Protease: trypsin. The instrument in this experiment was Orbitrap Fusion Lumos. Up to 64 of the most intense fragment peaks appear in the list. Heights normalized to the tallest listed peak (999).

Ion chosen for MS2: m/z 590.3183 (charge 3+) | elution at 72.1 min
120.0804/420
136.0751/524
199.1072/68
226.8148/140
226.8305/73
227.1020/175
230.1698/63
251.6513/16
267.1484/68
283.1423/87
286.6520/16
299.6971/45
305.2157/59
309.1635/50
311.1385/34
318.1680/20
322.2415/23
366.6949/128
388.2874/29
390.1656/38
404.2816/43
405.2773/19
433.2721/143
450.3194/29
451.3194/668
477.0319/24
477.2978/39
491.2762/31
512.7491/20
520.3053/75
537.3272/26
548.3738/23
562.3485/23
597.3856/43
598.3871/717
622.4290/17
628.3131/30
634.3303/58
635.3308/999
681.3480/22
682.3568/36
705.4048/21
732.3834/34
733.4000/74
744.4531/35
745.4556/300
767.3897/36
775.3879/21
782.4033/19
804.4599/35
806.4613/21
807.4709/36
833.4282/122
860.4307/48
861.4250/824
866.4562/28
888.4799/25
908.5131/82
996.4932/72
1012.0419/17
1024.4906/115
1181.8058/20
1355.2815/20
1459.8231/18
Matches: {"(tmtpro)-QSDPEYFFK(tmtpro)": "high"}
Mods: a TMTpro tag on the N-terminus and a TMTpro tag on K9; Theoretical neutral mass: 1767.9329 Da; Error: +0.1 ppm; Matched intensity: 78%; Bond coverage: 8 of 8; Neutral mass: 1767.933 Da; Order not shown by the fragments: none
Fragment annotation:
120.0804  Imm-F
136.0751  Imm-Y
199.1072  int PE-28
227.1020  int PE
283.1423  int YF-28
299.6971  y2^2
305.2157  cleaved tag
311.1385  int YF
390.1656  int PEY
405.2773  a1
433.2721  b1
451.3194  y1
520.3053  b2
598.3871  y2
635.3308  b3
732.3834  b4
745.4556  y3
833.4282  a5
861.4250  b5
908.5131  y4
996.4932  a6
1024.4906  b6